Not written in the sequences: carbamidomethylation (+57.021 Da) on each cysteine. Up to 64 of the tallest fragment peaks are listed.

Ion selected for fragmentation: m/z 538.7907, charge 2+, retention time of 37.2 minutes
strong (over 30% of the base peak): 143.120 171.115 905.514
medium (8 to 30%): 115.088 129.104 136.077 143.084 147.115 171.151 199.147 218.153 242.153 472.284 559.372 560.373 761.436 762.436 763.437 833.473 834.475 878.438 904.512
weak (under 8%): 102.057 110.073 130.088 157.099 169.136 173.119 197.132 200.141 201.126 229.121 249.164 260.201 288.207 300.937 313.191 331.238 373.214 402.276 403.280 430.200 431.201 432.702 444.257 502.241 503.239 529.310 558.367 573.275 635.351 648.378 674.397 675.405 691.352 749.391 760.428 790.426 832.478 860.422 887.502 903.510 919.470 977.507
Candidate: VVENYPDLK (near certain, 98%)
Modifications: none
Theoretical neutral mass: 1075.5550 Da
Mass error: +11.0 ppm
Share of listed intensity explained: 20%
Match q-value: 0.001
Specificity: one end was not made by the enzyme
Explained peaks:
- y1+, 147.115
- y2+, 260.201
- y4+, 472.284
- y5+, 635.351
- y6+, 749.391
- y7+, 878.438
- y8+, 977.507
- b2+, 199.147
- y1-H2O+, 129.104
- y1-NH3+, 130.088
- y7-H2O+, 860.422
- a2+, 171.151
- immonium E, 102.057
- immonium Y, 136.077

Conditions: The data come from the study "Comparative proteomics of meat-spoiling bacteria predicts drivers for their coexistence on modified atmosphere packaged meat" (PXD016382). Sample conditions: material: bacterial cells; medium: meat simulation medium; time: exponential growth phase. The digestion used trypsin. Mass spectrometer Q Exactive HF-X, fragmentation HCD.